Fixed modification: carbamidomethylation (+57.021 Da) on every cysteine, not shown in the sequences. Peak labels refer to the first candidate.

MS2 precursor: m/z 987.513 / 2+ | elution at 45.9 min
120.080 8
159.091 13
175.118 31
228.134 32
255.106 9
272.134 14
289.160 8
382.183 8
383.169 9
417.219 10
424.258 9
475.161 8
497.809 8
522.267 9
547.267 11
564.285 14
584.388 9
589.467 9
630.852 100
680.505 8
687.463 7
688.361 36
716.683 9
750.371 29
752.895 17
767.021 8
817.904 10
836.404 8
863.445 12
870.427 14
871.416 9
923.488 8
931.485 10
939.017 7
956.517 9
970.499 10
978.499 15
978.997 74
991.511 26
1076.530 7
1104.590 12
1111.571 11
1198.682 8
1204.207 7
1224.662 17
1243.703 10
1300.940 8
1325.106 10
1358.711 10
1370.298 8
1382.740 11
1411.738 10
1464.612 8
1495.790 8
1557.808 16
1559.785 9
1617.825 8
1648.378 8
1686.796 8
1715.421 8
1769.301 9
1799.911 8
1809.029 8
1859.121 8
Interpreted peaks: {"imm F": 120.080, "imm W": 159.091, "y1": 175.118, "b2": 228.134, "y2-NH3": 272.134, "y2": 289.160, "y3": 417.219, "y4-NH3": 547.267, "y4": 564.285, "y9++": 630.852, "y10++": 688.361, "y5": 750.371, "y11++": 752.895, "y6": 863.445, "b7": 870.427, "parent-H2O++": 978.499, "parent-NH3++": 978.997, "y7": 991.511, "y8": 1104.590, "b9": 1111.571, "b10": 1224.662, "y10-NH3": 1358.711, "b12": 1557.808, "b14": 1799.911}
Proposed peptides:
1. LNLEEDRIQIWFQNR: 99%
Chemical formula: C88H136N26O26
Share of listed intensity explained: 61%
Measured neutral mass: 1973.011 Da
Order not fixed by the main ion series: L1-N2, L3-E4

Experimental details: Conditions of this sample: run type: standard. Fragmentation by HCD. Sample: chemically synthesised peptides.